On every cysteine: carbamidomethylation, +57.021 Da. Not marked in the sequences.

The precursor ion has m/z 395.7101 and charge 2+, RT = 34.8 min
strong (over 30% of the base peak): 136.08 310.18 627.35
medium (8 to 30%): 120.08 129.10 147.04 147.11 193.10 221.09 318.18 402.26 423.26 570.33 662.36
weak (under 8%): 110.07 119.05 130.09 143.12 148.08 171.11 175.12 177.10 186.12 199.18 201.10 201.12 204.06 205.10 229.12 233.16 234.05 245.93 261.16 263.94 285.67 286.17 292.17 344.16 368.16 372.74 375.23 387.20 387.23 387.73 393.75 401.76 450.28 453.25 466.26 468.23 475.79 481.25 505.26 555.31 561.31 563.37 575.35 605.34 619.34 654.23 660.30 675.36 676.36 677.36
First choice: YGFIYK
Confidence in the match: firm
Competing matches: none found
Mods: none | Calculated monoisotopic mass: 789.4061 Da | Precursor mass error: -0.6 ppm | Matched intensity: 72% | Bond coverage: 5 of 5 | Neutral mass: 789.406 Da
Fragment matches:
| m/z | ion |
|---|---|
| 147.11 | y(1) |
| 310.18 | y(2) |
| 423.26 | y(3) |
| 570.33 | y(4) |
| 285.67 | y(4)^2+ |
| 627.35 | y(5) |
| 221.09 | b(2) |
| 368.16 | b(3) |
| 481.25 | b(4) |
| 129.10 | y(1)-H2O |
| 130.09 | y(1)-NH3 |
| 292.17 | y(2)-H2O |
| 193.10 | a(2) |
| 453.25 | a(4) |
| 387.20 | p-NH3^2+ |
| 177.10 | internal-GF-CO |
| 205.10 | internal-GF |
| 233.16 | internal-FI-CO |
| 261.16 | internal-FI |
| 318.18 | internal-GFI |
| 120.08 | imm(F) |
| 136.08 | imm(Y) |

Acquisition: MS/MS fragmentation: HCD. These are synthetic peptides, not a digest.